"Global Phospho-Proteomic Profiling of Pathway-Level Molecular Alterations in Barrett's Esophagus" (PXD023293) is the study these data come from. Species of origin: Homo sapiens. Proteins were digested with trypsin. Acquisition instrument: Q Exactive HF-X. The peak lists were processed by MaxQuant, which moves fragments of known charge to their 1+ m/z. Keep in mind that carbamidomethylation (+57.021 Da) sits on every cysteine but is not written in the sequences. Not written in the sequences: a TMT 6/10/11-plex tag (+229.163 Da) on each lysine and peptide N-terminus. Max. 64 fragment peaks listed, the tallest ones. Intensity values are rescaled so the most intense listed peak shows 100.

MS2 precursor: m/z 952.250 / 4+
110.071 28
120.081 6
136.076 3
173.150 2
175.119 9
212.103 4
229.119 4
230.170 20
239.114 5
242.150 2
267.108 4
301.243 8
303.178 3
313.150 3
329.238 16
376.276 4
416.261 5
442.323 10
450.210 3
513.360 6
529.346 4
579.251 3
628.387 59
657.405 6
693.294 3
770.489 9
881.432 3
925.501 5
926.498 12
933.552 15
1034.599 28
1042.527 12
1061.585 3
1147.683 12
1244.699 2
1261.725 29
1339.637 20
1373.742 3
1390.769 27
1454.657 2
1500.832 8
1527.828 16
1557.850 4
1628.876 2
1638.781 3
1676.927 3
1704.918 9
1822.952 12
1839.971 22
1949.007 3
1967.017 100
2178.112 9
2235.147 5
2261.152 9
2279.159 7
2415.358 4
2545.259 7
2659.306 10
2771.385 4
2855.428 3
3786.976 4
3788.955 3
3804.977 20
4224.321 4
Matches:
* VLADPSDDTKGFFDPNTHENLTYLQLLQR, probability 99%
Molecular formula: C165[13C]8H267N41[15N]2O53
Explained intensity: 87%
Protein: Epiplakin (EPPK1, P58107)
Ions assigned:
imm H: 110.071
imm F: 120.081
imm Y: 136.076
y1: 175.119
PN internal: 212.103
whole tag: 230.170
TH internal: 239.114
LQ internal: 242.150
HE internal: 267.108
a1: 301.243
y2: 303.178
PNT internal: 313.150
b1: 329.238
y3: 416.261
b2: 442.323
PNTH internal: 450.210
b3: 513.360
y4: 529.346
PNTHE internal: 579.251
b4: 628.387
y5: 657.405
PNTHEN internal: 693.294
y6: 770.489
b13 2+: 926.498
y7: 933.552
y8: 1034.599
b8: 1042.527
y9: 1147.683
y10-NH3: 1244.699
y10: 1261.725
y11-NH3: 1373.742
y11: 1390.769
b10: 1500.832
y12: 1527.828
b11: 1557.850
y13: 1628.876
a12: 1676.927
b12: 1704.918
y15-NH3: 1822.952
y15: 1839.971
b14-H2O: 1949.007
b14: 1967.017
b16: 2178.112
b17-H2O: 2261.152
b17: 2279.159
b19: 2545.259
b20: 2659.306
b22-H2O: 2855.428